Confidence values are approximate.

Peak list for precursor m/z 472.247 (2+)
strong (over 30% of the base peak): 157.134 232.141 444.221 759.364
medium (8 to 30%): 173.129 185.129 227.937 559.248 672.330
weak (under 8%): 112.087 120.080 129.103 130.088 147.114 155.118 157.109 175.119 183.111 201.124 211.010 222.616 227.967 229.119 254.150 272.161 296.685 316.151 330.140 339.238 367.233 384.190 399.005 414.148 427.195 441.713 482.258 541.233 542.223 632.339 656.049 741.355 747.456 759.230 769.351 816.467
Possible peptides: {"ALSLDPDGR": "very strong, 99%"}
Modified residues: none; Formula: C39H66N12O15; Calculated monoisotopic mass: 942.4771 Da; Intensity explained: 90%; Protein: Glycerate kinase (GLYCTK, G5AXM5); Protein positions: 58-66; Organism: Heterocephalus glaber; Measured neutral mass: 942.479 Da; Order taken from the database: A1-L2, P6-D7
Ions assigned:
y1 175.12
y2 232.14
y4 444.22
y4(2+) 222.62
y5 559.25
y6 672.33
y7 759.36
b2 185.13
b3 272.16
y1-18 157.11
y3-17 330.14
y4-17 427.20
y5-18 541.23
y5-17 542.22
y7-18 741.36
b3-18 254.15
b4-18 367.23
b5-18 482.26
a2 157.13
internal LS-28 173.13
internal LS-18 183.11
internal LS 201.12
internal LD 229.12
internal SLD 316.15
immonium R-17 112.09

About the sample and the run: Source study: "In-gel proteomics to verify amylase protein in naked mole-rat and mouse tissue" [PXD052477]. Organisms in this study: Mus musculus and Heterocephalus glaber. Protease used: trypsin. Fragmentation by HCD; spectra measured on Orbitrap Exploris 480.